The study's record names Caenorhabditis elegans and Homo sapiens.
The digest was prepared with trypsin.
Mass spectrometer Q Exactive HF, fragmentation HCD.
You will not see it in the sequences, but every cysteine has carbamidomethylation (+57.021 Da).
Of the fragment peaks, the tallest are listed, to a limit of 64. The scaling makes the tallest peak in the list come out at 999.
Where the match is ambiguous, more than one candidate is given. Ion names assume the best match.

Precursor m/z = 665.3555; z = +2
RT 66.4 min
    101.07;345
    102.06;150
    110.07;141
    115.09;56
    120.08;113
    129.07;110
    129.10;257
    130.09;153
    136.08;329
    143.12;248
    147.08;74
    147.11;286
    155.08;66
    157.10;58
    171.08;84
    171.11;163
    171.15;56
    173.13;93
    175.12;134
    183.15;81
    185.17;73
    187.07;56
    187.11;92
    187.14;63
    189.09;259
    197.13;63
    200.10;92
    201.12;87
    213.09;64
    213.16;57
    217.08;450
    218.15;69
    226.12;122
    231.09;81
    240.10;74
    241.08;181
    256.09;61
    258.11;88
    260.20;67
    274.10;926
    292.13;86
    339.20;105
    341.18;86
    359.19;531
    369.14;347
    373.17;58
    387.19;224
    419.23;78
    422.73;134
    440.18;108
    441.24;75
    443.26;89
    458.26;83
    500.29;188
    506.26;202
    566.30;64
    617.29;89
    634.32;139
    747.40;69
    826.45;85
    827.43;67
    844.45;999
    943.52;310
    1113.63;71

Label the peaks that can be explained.
147.11  y1
419.23  y4
506.26  y5
634.32  y6
747.40  y7
844.45  y8
422.73  y8^2
943.52  y9
1113.63  y11
217.08  b2
274.10  b3
387.19  b4
129.10  y1-H2O
130.09  y1-NH3
617.29  y6-NH3
826.45  y8-H2O
827.43  y8-NH3
256.09  b3-H2O
189.09  a2
359.19  a4
143.12  int(GI-CO)
171.11  int(GI)
185.17  int(IV-CO)
187.07  int(EG)
197.13  int(VP)
213.16  int(IV)
339.20  int(PLQ)
101.07  imm. Q
102.06  imm. E

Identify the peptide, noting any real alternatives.
SEGIVPLQSGTNK [0.99]